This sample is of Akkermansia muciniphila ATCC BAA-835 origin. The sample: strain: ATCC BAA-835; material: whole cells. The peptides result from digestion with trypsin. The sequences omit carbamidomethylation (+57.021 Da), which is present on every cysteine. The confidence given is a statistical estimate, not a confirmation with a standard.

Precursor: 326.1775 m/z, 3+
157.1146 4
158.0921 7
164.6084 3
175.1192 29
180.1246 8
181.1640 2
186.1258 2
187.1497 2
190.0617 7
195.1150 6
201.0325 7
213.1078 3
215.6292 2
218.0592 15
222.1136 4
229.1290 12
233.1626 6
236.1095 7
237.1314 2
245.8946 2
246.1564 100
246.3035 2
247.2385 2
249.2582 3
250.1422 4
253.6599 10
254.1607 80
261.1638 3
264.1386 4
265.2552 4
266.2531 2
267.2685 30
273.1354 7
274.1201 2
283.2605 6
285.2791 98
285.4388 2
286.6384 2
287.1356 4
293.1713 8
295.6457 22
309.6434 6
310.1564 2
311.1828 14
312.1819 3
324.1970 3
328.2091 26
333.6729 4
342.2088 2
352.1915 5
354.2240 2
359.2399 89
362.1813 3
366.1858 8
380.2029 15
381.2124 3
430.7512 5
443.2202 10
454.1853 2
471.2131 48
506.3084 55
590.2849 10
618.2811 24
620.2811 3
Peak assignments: 175.1192 is y1; 246.1564 is y2; 359.2399 is y3; 180.1246 is y3²⁺; 506.3084 is y4; 253.6599 is y4²⁺; 333.6729 is y5²⁺; 362.1813 is y6²⁺; 254.1607 is b2; 311.1828 is b3; 471.2131 is b4; 236.1095 is b4²⁺; 618.2811 is b5; 309.6434 is b5²⁺; 366.1858 is b6²⁺; 158.0921 is y1-NH3; 229.1290 is y2-NH3; 237.1314 is b2-NH3; 293.1713 is b3-H2O; 454.1853 is b4-NH3; 443.2202 is a4; 590.2849 is a5; 218.0592 is internal-GC
Leading candidate: RPGCFLAR [99%]
Modifications: only the fixed ones
Error: +3.5 ppm
Matched intensity: 64%
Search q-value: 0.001